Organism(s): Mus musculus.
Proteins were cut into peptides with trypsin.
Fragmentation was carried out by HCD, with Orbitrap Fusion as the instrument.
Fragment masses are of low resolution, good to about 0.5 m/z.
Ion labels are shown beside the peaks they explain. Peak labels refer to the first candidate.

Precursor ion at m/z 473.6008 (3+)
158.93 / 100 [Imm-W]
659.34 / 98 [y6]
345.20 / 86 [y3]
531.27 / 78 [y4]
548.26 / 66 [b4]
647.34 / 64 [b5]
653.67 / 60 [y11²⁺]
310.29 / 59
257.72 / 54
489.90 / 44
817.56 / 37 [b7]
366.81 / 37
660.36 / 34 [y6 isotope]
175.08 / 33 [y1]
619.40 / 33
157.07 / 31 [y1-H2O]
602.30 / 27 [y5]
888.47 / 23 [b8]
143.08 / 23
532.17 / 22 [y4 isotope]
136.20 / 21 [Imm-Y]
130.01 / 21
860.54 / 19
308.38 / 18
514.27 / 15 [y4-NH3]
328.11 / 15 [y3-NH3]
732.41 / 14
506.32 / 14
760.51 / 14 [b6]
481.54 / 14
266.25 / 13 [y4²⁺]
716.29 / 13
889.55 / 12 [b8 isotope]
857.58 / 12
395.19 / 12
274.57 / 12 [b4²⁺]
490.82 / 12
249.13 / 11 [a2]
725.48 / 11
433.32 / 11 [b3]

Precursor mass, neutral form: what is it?
1417.781 Da. Working: subtract the proton mass 1.00728 from the m/z, then multiply by 3.

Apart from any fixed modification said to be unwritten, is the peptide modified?
No modification to report.

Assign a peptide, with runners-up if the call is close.
IYRDVLGAWGLR (confidence 0.99)

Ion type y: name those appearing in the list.
y1, y3, y4, y5, y6 and y11.

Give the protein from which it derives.
Dendrin (Ddn, Q80TS7), residues 277 to 288.